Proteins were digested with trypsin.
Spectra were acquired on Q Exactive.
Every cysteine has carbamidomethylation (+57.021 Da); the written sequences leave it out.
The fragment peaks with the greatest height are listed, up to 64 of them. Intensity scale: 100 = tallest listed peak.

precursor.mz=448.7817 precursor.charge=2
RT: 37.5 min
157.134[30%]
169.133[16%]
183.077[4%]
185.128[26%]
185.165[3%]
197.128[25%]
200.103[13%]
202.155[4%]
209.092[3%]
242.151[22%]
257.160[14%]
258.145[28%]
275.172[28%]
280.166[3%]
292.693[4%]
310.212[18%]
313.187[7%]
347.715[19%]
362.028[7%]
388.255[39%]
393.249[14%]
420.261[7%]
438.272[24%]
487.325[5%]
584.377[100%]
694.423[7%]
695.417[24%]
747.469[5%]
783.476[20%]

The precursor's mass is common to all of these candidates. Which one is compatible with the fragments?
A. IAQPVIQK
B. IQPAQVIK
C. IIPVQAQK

A, i.e. IAQPVIQK. Totals of matched b and y ions: 8 for A, 3 for B and 2 for C.

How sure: 0.99
Assigned peaks: 275.172: y2; 388.255: y3; 487.325: y4; 584.377: y5; 292.693: y5^2; 783.476: y7; 185.128: b2; 313.187: b3; 257.160: y2-H2O; 258.145: y2-NH3; 695.417: y6-NH3; 157.134: a2; 169.133: internal-PV-CO; 197.128: internal-PV; 200.103: internal-AQ; 242.151: internal-IQ; 310.212: internal-PVI; 438.272: internal-QPVI